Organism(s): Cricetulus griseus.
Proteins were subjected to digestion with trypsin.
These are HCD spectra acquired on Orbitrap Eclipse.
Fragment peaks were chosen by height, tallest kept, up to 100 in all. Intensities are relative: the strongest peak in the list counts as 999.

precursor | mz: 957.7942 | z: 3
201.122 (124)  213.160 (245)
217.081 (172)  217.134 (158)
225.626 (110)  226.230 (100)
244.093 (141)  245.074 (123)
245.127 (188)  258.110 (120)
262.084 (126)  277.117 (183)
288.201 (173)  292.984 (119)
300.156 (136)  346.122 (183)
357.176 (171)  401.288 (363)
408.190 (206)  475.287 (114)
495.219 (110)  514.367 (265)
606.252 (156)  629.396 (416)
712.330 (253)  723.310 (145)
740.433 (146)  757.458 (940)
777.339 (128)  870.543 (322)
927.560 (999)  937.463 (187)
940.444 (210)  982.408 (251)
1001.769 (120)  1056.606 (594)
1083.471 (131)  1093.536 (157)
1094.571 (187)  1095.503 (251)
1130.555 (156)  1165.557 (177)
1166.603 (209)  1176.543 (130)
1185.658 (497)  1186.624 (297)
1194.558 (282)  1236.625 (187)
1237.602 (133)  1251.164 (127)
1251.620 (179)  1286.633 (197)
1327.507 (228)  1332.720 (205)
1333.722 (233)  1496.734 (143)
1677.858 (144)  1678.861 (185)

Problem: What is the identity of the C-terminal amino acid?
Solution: R, arginine.

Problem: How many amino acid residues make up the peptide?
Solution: The peptide is 25 residues long.

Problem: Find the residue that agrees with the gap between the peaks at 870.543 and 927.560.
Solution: Subtraction gives 57.017, which matches the residue mass of glycine (G) (57.021).

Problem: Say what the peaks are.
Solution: 288.201: y(2) +LR; 401.288: y(3) +I; 514.367: y(4) +I; 629.396: y(5) +D; 757.458: y(6) +Q; 870.543: y(7) +I; 927.560: y(8) +G; 1056.606: y(9) +E; 1185.658: y(10) +E; 1332.720: y(11) +F; 1677.858: y(14) +TDE; 213.160: b(2) +IV; 1095.503: b(10); 1194.558: b(11) +V; 740.433: y(6)-17; 1176.543: b(11)-18; 201.122: int(VT); 217.081: int(TD); 217.134: int(PF-28); 244.093: int(QD); 245.127: int(PF); 277.117: int(EF); 300.156: int(EGI); 346.122: int(TDE); 357.176: int(IQD); 408.190: int(PFY); 1333.722: y(11) M+1; 1678.861: y(14) M+1

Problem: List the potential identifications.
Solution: IVPFYSGGNC[Carbamidomethyl]VTDEFEEGIQDIILR
Confidence: 0.99